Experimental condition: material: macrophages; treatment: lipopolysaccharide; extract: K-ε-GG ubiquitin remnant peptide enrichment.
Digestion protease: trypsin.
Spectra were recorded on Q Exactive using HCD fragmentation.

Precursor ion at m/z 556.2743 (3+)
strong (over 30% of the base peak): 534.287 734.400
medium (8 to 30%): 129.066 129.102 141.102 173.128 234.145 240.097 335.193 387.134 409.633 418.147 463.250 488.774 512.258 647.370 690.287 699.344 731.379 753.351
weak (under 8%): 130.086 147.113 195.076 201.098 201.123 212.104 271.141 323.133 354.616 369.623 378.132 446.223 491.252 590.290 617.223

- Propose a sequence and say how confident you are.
  QQM[Oxidation]ETGK[GG]SLAQTSK
Chance of being right: 99%

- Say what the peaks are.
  [(147.113, "y1+"), (234.145, "y2+"), (335.193, "y3+"), (463.250, "y4+"), (534.287, "y5+"), (647.370, "y6+"), (734.400, "y7+"), (488.774, "y8++"), (129.102, "y1-H2O+"), (130.086, "y1-NH3+"), (446.223, "y4-NH3+"), (240.097, "b2-NH3+"), (387.134, "b3-NH3+"), (617.223, "b5-NH3+"), (173.128, "int. SL-CO"), (201.123, "int. SL"), (378.132, "int. M[Oxidation]ET")]

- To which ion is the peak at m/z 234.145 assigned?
  The peak at m/z 234.145 comes from y2+, that is, the last 2 residues (SK), charge 1+.

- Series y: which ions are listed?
  y1, y2, y3, y4, y5, y6, y7 and y8.